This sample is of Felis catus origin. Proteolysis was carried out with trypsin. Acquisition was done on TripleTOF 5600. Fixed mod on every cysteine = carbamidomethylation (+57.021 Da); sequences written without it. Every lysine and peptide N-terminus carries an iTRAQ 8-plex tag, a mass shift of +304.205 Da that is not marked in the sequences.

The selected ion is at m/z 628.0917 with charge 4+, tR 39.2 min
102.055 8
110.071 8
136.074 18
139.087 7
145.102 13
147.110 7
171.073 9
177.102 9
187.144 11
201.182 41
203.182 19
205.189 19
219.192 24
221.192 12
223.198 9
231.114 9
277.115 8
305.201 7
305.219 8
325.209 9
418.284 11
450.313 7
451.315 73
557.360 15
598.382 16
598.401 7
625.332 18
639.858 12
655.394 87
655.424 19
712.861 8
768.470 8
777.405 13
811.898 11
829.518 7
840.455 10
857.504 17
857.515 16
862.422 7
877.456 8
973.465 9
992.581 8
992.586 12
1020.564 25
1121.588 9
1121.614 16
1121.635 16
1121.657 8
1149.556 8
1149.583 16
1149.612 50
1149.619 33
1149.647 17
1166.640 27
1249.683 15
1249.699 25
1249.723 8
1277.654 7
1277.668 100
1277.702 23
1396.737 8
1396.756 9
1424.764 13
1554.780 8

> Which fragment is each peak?
102.055  Imm-E
136.074  Imm-Y
451.315  y1
598.382  y2
777.405  b10++
811.898  b11-H2O++
829.518  a5
857.515  b5
862.422  b12-H2O++
992.581  a6
1020.564  b6
1121.614  a7
1149.619  b7
1249.683  a8
1277.668  b8
1396.756  a9
1424.764  b9

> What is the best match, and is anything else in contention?
1. IRPGEYEQFESTIGFK (prob. 0.99)

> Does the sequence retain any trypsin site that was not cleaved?
No missed cleavages.